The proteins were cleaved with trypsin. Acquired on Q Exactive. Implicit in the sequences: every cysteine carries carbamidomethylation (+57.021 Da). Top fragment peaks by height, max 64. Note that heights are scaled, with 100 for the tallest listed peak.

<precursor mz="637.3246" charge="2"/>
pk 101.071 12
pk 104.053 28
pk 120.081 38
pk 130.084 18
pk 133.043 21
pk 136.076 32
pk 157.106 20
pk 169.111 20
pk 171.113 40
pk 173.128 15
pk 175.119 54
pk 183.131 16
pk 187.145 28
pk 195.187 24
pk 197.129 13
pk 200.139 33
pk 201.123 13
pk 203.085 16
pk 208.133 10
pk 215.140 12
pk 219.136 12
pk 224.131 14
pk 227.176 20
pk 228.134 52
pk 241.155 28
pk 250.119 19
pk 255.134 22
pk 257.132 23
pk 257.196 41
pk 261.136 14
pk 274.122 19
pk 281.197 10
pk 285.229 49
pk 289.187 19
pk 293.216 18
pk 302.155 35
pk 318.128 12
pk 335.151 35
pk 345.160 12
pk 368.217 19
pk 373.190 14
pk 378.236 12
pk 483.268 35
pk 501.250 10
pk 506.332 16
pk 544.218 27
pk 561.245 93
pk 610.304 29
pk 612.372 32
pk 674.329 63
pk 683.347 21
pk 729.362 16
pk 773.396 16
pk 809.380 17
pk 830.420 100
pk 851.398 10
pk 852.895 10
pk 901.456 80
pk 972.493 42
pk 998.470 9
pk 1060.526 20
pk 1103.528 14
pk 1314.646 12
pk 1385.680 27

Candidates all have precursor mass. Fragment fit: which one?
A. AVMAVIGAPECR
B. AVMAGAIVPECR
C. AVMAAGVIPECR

Answer: C (AVMAAGVIPECR). A count of matched b and y ions gives 10 for A, 11 for B and 13 for C.

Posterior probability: 99%
Fragment matches:
y_7+	830.420
y_4+	561.245
y_8+	901.456
y_5+	674.329
y_1+	175.119
internal-AGV	228.134
y_9+	972.493
b_2+	171.113
y_2+	335.151
b_3+	302.155
M immonium	104.053
y_4-NH3+	544.218
C(cam) immonium	133.043
internal-MAA	274.122
y_6+	773.396
internal-MA	203.085
y_10+	1103.528
b_4+	373.190
b_6+	501.250